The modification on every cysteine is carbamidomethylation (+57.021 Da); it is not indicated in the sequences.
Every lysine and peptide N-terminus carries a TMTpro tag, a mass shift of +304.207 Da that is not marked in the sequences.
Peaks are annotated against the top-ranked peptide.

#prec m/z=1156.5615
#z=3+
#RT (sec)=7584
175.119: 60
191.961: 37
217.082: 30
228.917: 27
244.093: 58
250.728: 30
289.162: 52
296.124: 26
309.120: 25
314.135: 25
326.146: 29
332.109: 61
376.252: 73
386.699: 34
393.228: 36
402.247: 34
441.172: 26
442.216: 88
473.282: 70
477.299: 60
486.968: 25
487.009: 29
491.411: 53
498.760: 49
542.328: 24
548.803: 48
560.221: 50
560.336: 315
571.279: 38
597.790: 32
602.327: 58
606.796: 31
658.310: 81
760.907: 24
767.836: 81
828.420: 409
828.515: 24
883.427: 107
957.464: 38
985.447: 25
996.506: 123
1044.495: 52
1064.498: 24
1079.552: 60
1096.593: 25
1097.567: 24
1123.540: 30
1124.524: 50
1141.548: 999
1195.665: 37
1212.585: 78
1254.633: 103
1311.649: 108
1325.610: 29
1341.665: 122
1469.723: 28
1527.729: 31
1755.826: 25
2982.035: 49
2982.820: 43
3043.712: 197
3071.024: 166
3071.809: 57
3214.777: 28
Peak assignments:
m/z 175.119: y1 +R
m/z 289.162: y2 +N
m/z 402.247: y3 +L
m/z 473.282: y4 +A
m/z 602.327: y5 +E
m/z 828.420: y7 +PE
m/z 957.464: y8 +E
m/z 1044.495: y9 +S
m/z 1141.548: y10 +P
m/z 571.279: y10++
m/z 1254.633: y11 +L
m/z 1341.665: y12 +S
m/z 1469.723: y13 +Q
m/z 376.252: b1 +A
m/z 477.299: b2 +T
m/z 658.310: b3 +T[Phospho]
m/z 883.427: b5 +PQ
m/z 996.506: b6 +L
m/z 1097.567: b7 +T
m/z 1212.585: b8 +D
m/z 1311.649: b9 +V
m/z 1527.729: b11 +SE
m/z 1755.826: b13 +DL
m/z 1123.540: y10-H2O
m/z 1124.524: y10-NH3
m/z 560.336: b3-H3PO4
m/z 1079.552: b7-H2O
m/z 217.082: TD internal
m/z 244.093: DQ internal
m/z 296.124: PSE-H2O internal
m/z 314.135: PSE internal
m/z 332.109: SED internal
Putative peptide: ATT[Phospho]PQLTDVSEDLDQQSLPSEPEEALNR
Confidence: high, 98%
Mods: phosphorylation on T3; Molecular formula: C136[13C]7H233N36[15N]2O59P; Explained intensity: 70%; Bond coverage: 22 of 27; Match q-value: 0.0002; Species: Mus musculus; Neutral mass: 3466.663 Da

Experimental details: Sample origin: Mus musculus. The digest was prepared with trypsin. Mass spectrometer Orbitrap Fusion, fragmentation HCD.